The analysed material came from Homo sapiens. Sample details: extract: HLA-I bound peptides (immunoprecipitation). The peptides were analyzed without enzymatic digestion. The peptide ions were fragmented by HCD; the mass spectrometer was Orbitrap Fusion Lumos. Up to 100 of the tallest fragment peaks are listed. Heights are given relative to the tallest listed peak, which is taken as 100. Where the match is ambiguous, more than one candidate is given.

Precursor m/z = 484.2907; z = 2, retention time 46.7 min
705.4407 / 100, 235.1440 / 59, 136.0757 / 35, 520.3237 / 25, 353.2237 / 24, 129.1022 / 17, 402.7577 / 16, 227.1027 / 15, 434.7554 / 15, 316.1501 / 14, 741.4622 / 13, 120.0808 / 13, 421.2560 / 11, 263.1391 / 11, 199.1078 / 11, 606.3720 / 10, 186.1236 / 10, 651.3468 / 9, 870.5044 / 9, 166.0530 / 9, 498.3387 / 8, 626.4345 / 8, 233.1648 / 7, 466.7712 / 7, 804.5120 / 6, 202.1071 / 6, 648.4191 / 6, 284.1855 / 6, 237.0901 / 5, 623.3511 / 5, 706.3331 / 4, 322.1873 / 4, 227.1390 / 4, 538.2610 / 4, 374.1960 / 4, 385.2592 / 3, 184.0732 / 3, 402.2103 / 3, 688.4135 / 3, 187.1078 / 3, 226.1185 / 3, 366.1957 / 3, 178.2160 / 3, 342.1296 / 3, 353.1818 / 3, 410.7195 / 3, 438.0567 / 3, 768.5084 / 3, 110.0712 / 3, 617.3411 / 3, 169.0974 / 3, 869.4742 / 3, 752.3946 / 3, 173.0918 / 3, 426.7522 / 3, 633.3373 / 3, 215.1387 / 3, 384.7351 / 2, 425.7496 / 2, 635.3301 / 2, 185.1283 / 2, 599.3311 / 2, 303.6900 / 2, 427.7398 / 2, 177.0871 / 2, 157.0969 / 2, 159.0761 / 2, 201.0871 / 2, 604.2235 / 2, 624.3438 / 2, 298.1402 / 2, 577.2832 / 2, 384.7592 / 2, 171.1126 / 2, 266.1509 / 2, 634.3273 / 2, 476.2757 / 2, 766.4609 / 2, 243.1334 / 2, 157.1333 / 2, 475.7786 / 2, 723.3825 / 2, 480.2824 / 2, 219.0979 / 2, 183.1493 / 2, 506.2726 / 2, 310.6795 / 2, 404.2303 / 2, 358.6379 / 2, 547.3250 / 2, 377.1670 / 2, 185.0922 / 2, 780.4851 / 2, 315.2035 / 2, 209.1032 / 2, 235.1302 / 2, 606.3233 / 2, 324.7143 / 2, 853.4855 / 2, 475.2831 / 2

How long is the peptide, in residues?
Residue count: 8.

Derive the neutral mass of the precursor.
M = (m/z − 1.00728) × 2 = 966.567 Da.

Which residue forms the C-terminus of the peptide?
Residue: valine (V).

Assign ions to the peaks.
120.08,imm(F)
129.10,int VG-CO
136.08,imm(Y)
157.10,int VG
186.12,int GK
235.14,a2
263.14,b2
324.71,y5++
353.22,y6++
402.76,y7++
404.23,y3-NH3
421.26,y3
425.75,b7++
475.28,parent-H2O++
475.78,parent-NH3++
476.28,parent-NH3++ M+1
520.32,y4
547.33,b5
648.42,y5
688.41,y6-NH3
705.44,y6
804.51,y7

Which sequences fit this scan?
YVGKVFRV
Match probability: 99%

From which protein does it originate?
Cadherin-5 (CDH5, P33151), residues 88 to 95.

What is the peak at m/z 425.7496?
m/z 425.7496 is b7++: the first 7 residues (YVGKVFR), charge 2+.

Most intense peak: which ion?
Peak at m/z 705.4407, assigned y6: the last 6 residues (GKVFRV), charge 1+.

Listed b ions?
b2, b5 and b7.